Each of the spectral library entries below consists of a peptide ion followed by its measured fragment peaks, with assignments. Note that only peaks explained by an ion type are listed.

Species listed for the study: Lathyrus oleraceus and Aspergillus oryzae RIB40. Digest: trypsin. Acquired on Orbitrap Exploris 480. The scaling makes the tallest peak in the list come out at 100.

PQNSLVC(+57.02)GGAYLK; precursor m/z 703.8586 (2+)
129.103 24 y1-H2O
130.087 13 y1-NH3
136.077 40 imm(Y)
147.113 48 y1
198.124 29 a2
201.123 15 int SL
226.119 100 b2
260.198 23 y2
340.161 22 b3
346.118 10 int C(+57.02)GGA
423.263 25 y3
427.193 27 b4
522.267 10 b5-H2O
608.342 26 y6
639.345 10 b6
646.333 13 y12-H2O++
694.845 10 parent-H2O++
695.350 34 parent-NH3++
768.370 75 y7
867.434 57 y8
980.522 34 y9
984.455 12 b10
1067.549 35 y10
1164.566 12 y11-NH3
1181.600 91 y11
1292.646 20 y12-NH3
1309.654 12 y12
Est. probability: 99%

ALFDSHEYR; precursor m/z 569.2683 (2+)
120.081 68 imm(F)
136.076 29 imm(Y)
157.134 100 a2
175.119 15 y1
185.129 40 b2
302.645 8 y4++
338.183 20 y2
346.161 20 y5++
403.675 14 y6++
467.226 14 y3
468.205 10 y7-H2O++
477.209 54 y7++
533.752 16 y8++
604.284 18 y4
691.318 53 y5
806.343 66 y6
953.412 87 y7
Est. probability: 99%

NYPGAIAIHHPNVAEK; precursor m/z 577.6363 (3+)
129.102 16 y1-H2O
136.076 43 imm(Y)
147.114 11 y1
155.082 19 int PG
226.119 16 int PGA
250.118 100 a2
278.113 16 b2
318.146 14 int YPG
339.205 9 int PGAI
410.239 15 int PGAIA
432.188 20 b4
485.269 26 y14+++
485.601 35 y14+++ isotope
657.357 32 y6
678.876 17 y13++
679.377 19 y13++ isotope
727.401 51 y14++
727.901 67 y14++ isotope
794.416 14 y7
931.468 13 y8
1044.561 7 y9
1115.601 9 y10
Est. probability: 99%

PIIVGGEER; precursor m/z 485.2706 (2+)
158.093 1 y1-NH3
175.119 8 y1
183.149 87 a2
199.180 2 int II-CO
211.144 58 b2
227.176 2 int II
304.161 8 y2
324.228 18 b3
395.302 2 a4
423.298 2 b4
473.197 1 y4-NH3
490.226 4 y4
530.220 2 y5-NH3
547.248 40 y5
629.291 2 y6-NH3
646.317 61 y6
742.377 2 y7-NH3
759.401 100 y7
872.483 19 y8
Est. probability: 99%

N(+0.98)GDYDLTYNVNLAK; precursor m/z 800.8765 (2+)
129.103 26 y1-H2O
136.076 87 imm(Y)
173.056 26 b2
218.151 29 y2
288.082 90 b3
445.276 22 y4
566.177 41 b5
658.386 24 y6
821.453 55 y7
922.500 100 y8
1035.595 57 y9
1150.609 63 y10
Est. probability: 98%